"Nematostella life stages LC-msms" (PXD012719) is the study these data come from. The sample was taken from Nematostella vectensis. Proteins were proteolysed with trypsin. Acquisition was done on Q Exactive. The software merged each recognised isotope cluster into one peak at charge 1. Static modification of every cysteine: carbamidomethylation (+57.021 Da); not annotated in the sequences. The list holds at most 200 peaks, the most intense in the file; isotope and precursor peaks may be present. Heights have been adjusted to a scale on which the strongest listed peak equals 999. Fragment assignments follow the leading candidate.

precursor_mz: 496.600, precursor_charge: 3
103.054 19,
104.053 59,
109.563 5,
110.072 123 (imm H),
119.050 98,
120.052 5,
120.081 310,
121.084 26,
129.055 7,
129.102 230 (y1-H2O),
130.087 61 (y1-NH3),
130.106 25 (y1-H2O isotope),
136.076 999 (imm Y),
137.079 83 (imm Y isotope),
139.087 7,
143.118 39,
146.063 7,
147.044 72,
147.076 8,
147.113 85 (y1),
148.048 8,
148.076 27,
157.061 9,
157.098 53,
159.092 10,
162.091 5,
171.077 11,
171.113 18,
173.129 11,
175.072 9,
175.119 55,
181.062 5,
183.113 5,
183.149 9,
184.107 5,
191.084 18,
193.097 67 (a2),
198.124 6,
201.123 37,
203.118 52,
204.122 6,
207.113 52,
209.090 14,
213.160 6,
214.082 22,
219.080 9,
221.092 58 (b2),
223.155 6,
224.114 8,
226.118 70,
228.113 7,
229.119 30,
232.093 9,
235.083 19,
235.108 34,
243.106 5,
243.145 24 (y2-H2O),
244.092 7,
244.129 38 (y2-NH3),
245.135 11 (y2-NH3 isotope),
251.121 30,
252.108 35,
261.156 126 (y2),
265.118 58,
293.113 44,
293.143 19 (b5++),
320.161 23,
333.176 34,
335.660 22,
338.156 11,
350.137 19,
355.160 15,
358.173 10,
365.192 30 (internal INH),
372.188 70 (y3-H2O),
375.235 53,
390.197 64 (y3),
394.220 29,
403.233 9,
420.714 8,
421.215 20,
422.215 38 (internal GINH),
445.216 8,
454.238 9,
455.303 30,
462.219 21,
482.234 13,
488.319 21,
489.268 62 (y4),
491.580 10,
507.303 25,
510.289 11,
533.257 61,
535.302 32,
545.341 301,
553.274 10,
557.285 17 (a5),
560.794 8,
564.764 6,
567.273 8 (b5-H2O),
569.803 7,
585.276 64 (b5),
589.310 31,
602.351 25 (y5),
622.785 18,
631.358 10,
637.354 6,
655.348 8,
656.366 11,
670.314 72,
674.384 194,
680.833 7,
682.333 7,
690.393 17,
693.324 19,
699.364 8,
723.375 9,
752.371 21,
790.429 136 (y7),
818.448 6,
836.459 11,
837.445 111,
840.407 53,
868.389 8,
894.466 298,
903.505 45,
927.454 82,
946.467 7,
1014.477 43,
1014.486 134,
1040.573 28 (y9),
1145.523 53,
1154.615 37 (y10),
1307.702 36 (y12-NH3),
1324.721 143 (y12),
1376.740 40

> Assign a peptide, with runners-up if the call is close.
* YGINHITSLVENK, 99%

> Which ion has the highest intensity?
The signal at m/z 136.076 corresponds to imm Y, namely the immonium ion of tyrosine.

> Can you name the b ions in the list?
b2 and b5.